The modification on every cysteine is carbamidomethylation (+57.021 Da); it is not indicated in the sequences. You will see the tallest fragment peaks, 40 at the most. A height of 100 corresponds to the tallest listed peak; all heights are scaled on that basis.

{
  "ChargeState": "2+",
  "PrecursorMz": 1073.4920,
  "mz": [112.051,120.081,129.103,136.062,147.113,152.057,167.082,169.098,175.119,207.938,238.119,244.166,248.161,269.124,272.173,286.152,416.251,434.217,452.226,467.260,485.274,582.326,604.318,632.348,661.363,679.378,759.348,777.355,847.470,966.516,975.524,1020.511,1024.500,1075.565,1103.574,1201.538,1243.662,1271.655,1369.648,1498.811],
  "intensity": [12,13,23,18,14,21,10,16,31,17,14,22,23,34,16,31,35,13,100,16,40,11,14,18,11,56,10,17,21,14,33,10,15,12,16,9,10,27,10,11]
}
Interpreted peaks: 452.226 (b4-98), 679.378 (y7-98), 485.274 (y5-98), 416.251 (y4), 269.124 (b2-17), 286.152 (b2), 1271.655 (b13-98), 129.103 (y1-18), 248.161 (y2), 847.470 (y9-98), 777.355 (y7), 1103.574 (b11-98), 169.098 (PA internal), 1024.500 (precursor-98^2+), 147.113 (y1), 582.326 (y6-98), 1498.811 (y16-98), 759.348 (y7-18), 1369.648 (b13), 1201.538 (b11)
Likeliest peptide: ERPS(ph)PPAGMVVPAPPS(ph)PATK
Match probability: 0.90
Matched intensity: 61% | Bond coverage: 6 of 19 | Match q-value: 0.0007 | Protein: Uncharacterized protein (NCU02972, Q1K949) | Location: 103-122 | Protein's organism: Neurospora crassa

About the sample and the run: Sample source (organism): Neurospora crassa. The sample: strain: FGSC 2489; genotype: wild type; medium: Vogel's salts, pre-grown on 2% sucrose; treatment: glucomannodextrins; dose: 2 mM; time: 2 minute; extract: IMAC phosphopeptide enrichment. The sample was digested using trypsin. Instrument | Q Exactive.